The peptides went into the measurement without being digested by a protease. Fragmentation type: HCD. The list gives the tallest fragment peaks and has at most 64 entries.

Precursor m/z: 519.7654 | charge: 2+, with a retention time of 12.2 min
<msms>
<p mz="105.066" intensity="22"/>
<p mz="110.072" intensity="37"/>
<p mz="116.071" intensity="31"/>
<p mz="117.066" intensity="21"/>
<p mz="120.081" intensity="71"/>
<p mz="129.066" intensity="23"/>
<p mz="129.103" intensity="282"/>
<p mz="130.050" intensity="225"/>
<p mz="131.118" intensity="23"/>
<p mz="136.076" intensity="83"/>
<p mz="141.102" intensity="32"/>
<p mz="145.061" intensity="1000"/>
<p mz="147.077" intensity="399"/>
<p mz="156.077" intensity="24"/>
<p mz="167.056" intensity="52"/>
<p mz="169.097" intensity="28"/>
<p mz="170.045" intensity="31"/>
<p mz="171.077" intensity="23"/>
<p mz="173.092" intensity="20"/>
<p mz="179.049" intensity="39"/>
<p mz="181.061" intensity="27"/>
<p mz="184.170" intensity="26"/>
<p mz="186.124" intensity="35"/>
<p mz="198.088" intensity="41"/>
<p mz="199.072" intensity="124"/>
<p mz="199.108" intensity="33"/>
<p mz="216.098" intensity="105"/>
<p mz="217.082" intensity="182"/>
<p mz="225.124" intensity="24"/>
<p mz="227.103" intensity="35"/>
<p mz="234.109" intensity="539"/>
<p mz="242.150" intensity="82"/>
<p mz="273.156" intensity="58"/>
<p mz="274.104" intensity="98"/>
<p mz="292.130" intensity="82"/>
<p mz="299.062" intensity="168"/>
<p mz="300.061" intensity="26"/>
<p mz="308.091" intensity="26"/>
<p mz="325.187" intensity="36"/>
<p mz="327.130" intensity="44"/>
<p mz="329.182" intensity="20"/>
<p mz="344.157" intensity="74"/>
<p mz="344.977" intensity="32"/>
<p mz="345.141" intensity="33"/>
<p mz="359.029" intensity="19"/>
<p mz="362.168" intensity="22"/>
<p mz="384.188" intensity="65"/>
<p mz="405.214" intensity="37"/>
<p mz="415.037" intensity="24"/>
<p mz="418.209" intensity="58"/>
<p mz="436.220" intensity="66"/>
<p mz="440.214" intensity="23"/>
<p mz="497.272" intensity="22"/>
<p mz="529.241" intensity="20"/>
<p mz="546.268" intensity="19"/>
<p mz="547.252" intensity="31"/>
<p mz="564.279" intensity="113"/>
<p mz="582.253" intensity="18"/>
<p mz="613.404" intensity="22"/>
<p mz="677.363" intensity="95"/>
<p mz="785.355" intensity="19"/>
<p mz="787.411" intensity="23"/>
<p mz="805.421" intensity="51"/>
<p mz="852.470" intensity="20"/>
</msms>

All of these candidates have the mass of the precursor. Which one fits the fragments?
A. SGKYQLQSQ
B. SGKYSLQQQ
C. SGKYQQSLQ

A, peptide SGKYQLQSQ. Matches among the b and y ions: 9 for A, 4 for B and 5 for C.

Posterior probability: 99%
Identified fragments: 145.061 is b2 | 234.109 is y2 | 147.077 is y1 | 130.050 is y1-NH3 | 217.082 is y2-NH3 | 564.279 is b5 | 216.098 is y2-H2O | 677.363 is b6 | 136.076 is Imm-Y | 242.150 is QL internal | 292.130 is YQ internal | 344.157 is y3-H2O | 436.220 is b4 | 418.209 is b4-H2O | 273.156 is b3 | 805.421 is b7 | 405.214 is YQL internal | 186.124 is GK internal | 345.141 is y3-NH3 | 547.252 is b5-NH3 | 787.411 is b7-H2O | 129.066 is y1-H2O | 362.168 is y3 | 117.066 is a2 | 329.182 is LQS internal | 546.268 is b5-H2O